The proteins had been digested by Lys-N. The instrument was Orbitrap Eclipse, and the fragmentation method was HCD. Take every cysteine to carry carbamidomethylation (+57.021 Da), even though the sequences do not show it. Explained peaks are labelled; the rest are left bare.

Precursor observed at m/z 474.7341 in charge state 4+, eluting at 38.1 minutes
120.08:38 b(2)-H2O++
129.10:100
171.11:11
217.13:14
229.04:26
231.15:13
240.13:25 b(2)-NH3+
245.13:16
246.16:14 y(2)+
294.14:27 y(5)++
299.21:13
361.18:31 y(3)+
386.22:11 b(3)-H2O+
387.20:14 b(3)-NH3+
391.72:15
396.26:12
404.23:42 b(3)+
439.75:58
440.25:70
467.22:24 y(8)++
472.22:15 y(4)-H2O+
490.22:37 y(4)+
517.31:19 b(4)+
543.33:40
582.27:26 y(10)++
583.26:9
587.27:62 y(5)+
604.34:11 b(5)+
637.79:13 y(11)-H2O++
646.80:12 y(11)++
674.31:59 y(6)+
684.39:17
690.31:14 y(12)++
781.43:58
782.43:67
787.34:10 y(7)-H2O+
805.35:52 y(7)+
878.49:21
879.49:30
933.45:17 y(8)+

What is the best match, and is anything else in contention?
KQFLSETEKMSPEDRA, secure, 99%
Further peaks fit a co-eluting peptide: KAVPFPPSHRLTA [z=3] - b(3)+ = 299.21, b(4)+ = 396.26, b(5)+ = 543.33, y(7)+ = 781.43